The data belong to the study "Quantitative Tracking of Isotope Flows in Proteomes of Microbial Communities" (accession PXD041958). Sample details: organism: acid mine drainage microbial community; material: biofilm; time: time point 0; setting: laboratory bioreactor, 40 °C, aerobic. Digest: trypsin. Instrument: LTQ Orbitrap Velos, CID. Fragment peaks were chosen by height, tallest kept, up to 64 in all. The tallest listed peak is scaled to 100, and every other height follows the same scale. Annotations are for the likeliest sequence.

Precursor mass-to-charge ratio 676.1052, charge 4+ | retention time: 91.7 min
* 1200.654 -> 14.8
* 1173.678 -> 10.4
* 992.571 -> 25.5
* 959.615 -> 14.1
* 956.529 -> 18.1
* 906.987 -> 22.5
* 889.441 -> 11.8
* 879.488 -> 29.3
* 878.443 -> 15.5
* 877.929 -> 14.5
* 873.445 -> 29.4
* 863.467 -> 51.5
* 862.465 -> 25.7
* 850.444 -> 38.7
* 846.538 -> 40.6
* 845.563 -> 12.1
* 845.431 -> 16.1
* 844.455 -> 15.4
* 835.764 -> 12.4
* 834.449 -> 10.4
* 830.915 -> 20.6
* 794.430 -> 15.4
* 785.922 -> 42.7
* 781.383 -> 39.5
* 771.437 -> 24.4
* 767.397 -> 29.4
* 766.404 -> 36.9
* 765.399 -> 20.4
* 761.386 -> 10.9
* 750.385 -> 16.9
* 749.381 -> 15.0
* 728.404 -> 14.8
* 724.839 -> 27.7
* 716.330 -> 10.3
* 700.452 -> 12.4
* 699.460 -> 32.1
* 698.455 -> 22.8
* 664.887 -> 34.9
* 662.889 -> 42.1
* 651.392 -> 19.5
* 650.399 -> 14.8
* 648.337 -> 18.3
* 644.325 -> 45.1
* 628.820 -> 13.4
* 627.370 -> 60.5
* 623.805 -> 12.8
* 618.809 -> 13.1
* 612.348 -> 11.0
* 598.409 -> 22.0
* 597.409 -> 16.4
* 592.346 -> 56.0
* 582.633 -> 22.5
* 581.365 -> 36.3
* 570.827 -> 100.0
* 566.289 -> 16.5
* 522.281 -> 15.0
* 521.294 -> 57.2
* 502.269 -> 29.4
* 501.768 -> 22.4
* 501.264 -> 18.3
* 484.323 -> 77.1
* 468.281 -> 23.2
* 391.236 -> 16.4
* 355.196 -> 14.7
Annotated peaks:
mz,ion
501.768,b9(2+)
521.294,y9(2+)
566.289,b10(2+)
570.827,y10(2+)
623.805,b11(2+)
627.370,y11(2+)
644.325,b17(3+)
662.889,y12(2+)
716.330,b13-NH3(2+)
724.839,b13(2+)
728.404,y13(2+)
761.386,b7
771.437,y7
781.383,b14(2+)
785.922,y14(2+)
830.915,b15(2+)
850.444,y15(2+)
889.441,b8
906.987,y16(2+)
Peptide call: KMETSLAQLEDMALVNRPDLLSAR [0.90]
Formula: C114H197N33O38S2
Calculated mass: 2700.3939 Da
Error: -0.8 ppm
Share of listed intensity explained: 38%
Order not shown by the fragments: K1-A7, N16-R17, P18-R24